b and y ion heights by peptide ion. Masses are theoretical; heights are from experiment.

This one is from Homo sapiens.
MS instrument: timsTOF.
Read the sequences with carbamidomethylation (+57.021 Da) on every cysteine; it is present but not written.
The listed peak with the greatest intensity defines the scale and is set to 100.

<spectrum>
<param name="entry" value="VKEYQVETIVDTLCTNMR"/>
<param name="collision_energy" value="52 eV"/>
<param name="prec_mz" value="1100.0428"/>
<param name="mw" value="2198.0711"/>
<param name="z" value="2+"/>
<mz>357.213 521.250 648.335 681.281 747.404 794.365 876.446 895.412 977.494 1010.439 1109.508 1222.592 1323.640 1452.682</mz>
<i>66 90 100 55 68 68 64 96 35 94 93 9 57 29</i>
<ion>"b3" "y4" "b5" "y5" "b6" "y6" "b7" "y7" "b8" "y8" "y9" "y10" "y11" "y12"</ion>
</spectrum>

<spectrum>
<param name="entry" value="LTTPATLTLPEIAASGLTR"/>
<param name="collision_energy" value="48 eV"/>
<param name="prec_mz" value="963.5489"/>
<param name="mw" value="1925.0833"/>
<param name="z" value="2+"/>
<mz>484.277 533.304 585.324 675.378 698.408 788.462 912.540 917.505 1014.558 1127.642 1228.690 1341.774 1610.911</mz>
<i>96 23 39 100 61 29 78 41 91 16 28 92 52</i>
<ion>"b5" "y5" "b6" "y7" "b7" "y8" "b9" "y9" "y10" "y11" "y12" "y13" "y16"</ion>
</spectrum>

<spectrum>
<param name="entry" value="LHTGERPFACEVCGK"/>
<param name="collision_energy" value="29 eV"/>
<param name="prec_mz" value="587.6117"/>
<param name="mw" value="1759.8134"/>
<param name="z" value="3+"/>
<mz>251.150 352.198 364.165 409.219 463.233 649.801 676.808 699.335 705.319 752.307 755.842 807.861 823.344 824.372 1009.521 1067.465</mz>
<i>46 28 62 45 37 52 53 66 42 17 100 23 21 39 44 13</i>
<ion>"b2" "b3" "y3" "b4" "y4" "b11 2+" "y11 2+" "b12 2+" "y12 2+" "y6" "y13 2+" "b14 2+" "y7" "y14 2+" "b9" "y9"</ion>
</spectrum>

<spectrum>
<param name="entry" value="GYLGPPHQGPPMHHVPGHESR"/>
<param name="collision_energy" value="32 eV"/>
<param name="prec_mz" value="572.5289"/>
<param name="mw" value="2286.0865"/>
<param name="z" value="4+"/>
<mz>334.176 459.731 488.250 528.253 528.260 585.274 642.307 682.327 690.833 719.344 753.857 781.395 851.903 851.917 900.429 907.442 918.454 948.957 1013.479 1055.513 1283.606 1437.680</mz>
<i>12 27 13 31 22 28 21 100 19 36 30 19 23 36 47 13 21 24 16 14 9 27</i>
<ion>"b3" "y8 2+" "b5" "y4" "y9 2+" "y5" "y11 2+" "y6" "y12 2+" "y13 2+" "b14 2+" "y7" "y15 2+" "b16 2+" "y16 2+" "b9" "y8" "y17 2+" "b19 2+" "y9" "y11" "y13"</ion>
</spectrum>

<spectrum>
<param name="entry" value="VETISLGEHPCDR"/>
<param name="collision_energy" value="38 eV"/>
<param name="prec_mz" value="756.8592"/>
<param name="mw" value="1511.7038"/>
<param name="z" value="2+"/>
<mz>330.166 450.177 530.282 547.229 870.352 1070.468</mz>
<i>48 55 100 74 78 70</i>
<ion>"b3" "y3" "b5" "y4" "y7" "y9"</ion>
</spectrum>

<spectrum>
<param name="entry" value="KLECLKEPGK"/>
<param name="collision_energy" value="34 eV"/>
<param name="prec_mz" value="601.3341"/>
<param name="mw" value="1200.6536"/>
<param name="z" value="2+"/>
<mz>301.187 371.229 531.260 644.344 671.409 831.439 901.481 960.482 1073.566</mz>
<i>89 72 61 10 100 61 31 55 24</i>
<ion>"y3" "b3" "b4" "b5" "y6" "y7" "b7" "y8" "y9"</ion>
</spectrum>

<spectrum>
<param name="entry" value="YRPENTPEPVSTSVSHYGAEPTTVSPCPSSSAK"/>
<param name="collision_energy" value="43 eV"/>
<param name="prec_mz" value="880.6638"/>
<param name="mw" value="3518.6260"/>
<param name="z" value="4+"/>
<mz>368.668 392.214 417.195 460.711 546.267 576.299 592.291 659.819 660.310 724.340 736.329 761.358 779.381 833.382 891.426 920.414 987.453 1001.469 1019.483 1036.987 1101.509 1120.530 1300.617</mz>
<i>100 64 62 81 61 54 38 44 25 51 50 58 44 47 30 38 61 39 48 49 65 6 16</i>
<ion>"y7 2+" "y4" "y8 2+" "y9 2+" "b4" "y6" "b10 2+" "y13 2+" "b5" "y14 2+" "y7" "b6" "b14 2+" "y8" "b16 2+" "y9" "b8" "b18 2+" "y10" "b19 2+" "b20 2+" "y11" "b24 2+"</ion>
</spectrum>

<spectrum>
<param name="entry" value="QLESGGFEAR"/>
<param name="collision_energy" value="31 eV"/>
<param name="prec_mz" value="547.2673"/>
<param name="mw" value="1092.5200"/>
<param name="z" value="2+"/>
<mz>371.193 375.199 522.267 579.289 636.310 723.342 852.385 965.469</mz>
<i>29 52 30 34 52 57 100 23</i>
<ion>"b3" "y3" "y4" "y5" "y6" "y7" "y8" "y9"</ion>
</spectrum>

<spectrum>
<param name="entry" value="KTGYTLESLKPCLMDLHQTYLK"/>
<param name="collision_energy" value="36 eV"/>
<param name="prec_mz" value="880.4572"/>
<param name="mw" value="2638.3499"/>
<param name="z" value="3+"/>
<mz>440.724 689.855 759.876 789.425 793.409 880.441 880.465 902.509 988.503 993.525 1058.532</mz>
<i>92 73 38 30 52 100 76 60 41 54 63</i>
<ion>"b8 2+" "b12 2+" "y12 2+" "y6" "b7" "b8" "y14 2+" "y7" "y16 2+" "b9" "b18 2+"</ion>
</spectrum>

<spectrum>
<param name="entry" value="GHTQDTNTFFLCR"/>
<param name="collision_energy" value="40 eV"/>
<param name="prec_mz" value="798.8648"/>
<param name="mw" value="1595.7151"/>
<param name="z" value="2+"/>
<mz>296.135 424.194 448.234 539.221 640.269 742.370 843.418 1002.428 1058.509 1173.536 1301.594 1402.642</mz>
<i>87 58 34 42 62 26 26 41 35 10 60 100</i>
<ion>"b3" "b4" "y3" "b5" "b6" "y5" "y6" "b9" "y8" "y9" "y10" "y11"</ion>
</spectrum>